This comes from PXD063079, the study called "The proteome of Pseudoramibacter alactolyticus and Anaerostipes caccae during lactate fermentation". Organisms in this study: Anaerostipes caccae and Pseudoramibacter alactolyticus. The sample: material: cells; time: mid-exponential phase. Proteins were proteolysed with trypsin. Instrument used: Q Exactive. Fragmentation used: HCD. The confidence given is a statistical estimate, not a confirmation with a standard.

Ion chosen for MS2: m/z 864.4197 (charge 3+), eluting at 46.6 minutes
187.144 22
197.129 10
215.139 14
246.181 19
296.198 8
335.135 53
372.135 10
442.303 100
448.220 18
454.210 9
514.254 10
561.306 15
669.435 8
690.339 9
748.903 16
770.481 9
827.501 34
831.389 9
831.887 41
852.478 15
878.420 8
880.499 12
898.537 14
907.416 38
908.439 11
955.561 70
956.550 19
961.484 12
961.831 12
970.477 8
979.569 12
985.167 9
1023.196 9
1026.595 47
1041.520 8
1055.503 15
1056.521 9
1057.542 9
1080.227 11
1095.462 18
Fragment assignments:
ion	m/z
y2	246.181
y4	442.303
y6	669.435
y7	770.481
y8	827.501
y9	898.537
y10	955.561
y11	1026.595
y16^2	748.903
b3	335.135
b4	448.220
b5	561.306
b6	690.339
b8	878.420
b10	1095.462
internal PV	197.129
internal PVV	296.198
internal GC[Carbamidomethyl]PG	372.135
Candidate peptides:
1. NGYLIEGMGC[Carbamidomethyl]PGGC[Carbamidomethyl]VAGAGTNIPVVK (0.99)
Mods: carbamidomethylation on C10 and carbamidomethylation on C14
Chemical formula: C110H179N31O35S3
Monoisotopic mass: 2590.2342 Da
Share of listed intensity explained: 60%
Backbone bonds with an ion: 14 of 25
Protein match: 4Fe-4S binding domain protein (ANACAC_03651, B0MJ46)
Observed mass: 2590.237 Da
Order not shown by the fragments: N1-Y3, G7-M8, G9-C10, P11-V15, N21-I22, P23-V24, V25-K26